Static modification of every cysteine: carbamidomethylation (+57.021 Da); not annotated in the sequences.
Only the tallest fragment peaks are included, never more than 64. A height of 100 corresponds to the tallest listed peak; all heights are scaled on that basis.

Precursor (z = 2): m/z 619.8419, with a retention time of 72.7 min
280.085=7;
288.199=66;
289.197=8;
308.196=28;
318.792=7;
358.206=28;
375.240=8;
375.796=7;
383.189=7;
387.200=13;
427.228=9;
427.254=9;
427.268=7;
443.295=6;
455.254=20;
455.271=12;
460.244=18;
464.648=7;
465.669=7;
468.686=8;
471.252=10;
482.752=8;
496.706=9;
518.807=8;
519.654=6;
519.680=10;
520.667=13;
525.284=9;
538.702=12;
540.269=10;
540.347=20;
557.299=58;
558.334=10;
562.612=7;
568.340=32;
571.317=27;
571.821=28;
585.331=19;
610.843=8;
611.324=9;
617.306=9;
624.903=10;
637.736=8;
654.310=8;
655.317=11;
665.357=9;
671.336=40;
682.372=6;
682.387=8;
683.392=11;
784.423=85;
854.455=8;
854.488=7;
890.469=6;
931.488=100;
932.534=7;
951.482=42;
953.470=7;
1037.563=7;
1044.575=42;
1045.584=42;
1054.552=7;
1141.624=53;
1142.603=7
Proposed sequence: PPLFLNPGDLR
Posterior probability: 0.99
Mods: none | Precursor error: -10.2 ppm | Bond coverage: 8 of 10 | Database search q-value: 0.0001 | Residues the ladder does not order: G8-D9, L10-R11
Fragment ions: 288.199 (y2), 308.196 (b3), 358.206 (int. PLF), 383.189 (int. PGDL), 427.268 (a4), 455.254 (b4), 460.244 (y4), 540.269 (y5-NH3), 540.347 (a5), 557.299 (y5), 568.340 (b5), 571.317 (y10(2+)), 571.821 (y10(2+) M+1), 585.331 (int. PLFLN), 610.843 (precursor-H2O(2+)), 611.324 (precursor-NH3(2+)), 654.310 (y6-NH3), 665.357 (b6-NH3), 671.336 (y6), 682.387 (b6), 784.423 (y7), 931.488 (y8), 951.482 (b9), 1044.575 (y9), 1045.584 (y9 M+1), 1141.624 (y10)

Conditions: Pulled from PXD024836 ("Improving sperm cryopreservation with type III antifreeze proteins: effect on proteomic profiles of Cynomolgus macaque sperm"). Experimental condition: organism: Macaca fascicularis; material: sperm. The sample was digested using trypsin. Tandem mass spectra were obtained on timsTOF Pro.